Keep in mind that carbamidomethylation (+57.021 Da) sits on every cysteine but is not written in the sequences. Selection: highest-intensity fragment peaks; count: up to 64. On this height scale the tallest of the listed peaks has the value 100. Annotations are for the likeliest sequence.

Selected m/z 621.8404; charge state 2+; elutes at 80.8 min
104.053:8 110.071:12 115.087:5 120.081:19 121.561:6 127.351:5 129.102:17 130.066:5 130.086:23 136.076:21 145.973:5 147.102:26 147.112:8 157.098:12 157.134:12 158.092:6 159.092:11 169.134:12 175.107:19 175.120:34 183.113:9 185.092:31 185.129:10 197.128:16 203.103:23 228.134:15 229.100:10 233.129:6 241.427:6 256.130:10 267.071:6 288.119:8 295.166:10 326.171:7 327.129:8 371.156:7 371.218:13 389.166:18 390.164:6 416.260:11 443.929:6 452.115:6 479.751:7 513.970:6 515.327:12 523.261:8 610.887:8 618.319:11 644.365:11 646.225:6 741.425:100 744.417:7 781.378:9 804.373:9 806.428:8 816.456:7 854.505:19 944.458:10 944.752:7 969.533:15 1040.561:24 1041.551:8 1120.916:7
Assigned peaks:
175.120 → y1+
416.260 → y3+
515.327 → y4+
644.365 → y5+
741.425 → y6+
371.218 → y6++
854.505 → y7+
969.533 → y8+
1040.561 → y9+
203.103 → b2+
389.166 → b4+
158.092 → y1-NH3+
185.092 → b2-H2O+
256.130 → b3-H2O+
371.156 → b4-H2O+
175.107 → a2+
228.134 → internal VQ
288.119 → internal TAD
326.171 → internal DLP
Likeliest peptide: TTADLPEVQLR 99%
Mass error: +3.8 ppm
Matched intensity: 47%
Bonds covered: 8 of 10
Protein: Uncharacterized protein (CHLRE_08g369250v5, A0A2K3DH26)
Residues: 538-548
Protein's organism: Chlamydomonas reinhardtii
Residues the ladder does not order: Q9-L10

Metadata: Sample organism: Chlamydomonas reinhardtii. Cilia isolated by pH shock deciliation and sucrose gradient; RIPA lysis, acetone precipitation, reduction/alkylation, trypsin digestion in SDC; nano-LC C18 (EASY-nLC1200) on Q Exactive HF-X, DDA top 20 HCD; label-free quantification. Experimental condition: strain: 21gr (CC-1690, mt+); genotype: wild type; material: cilia. The protease used was trypsin. The experiment used HCD for fragmentation.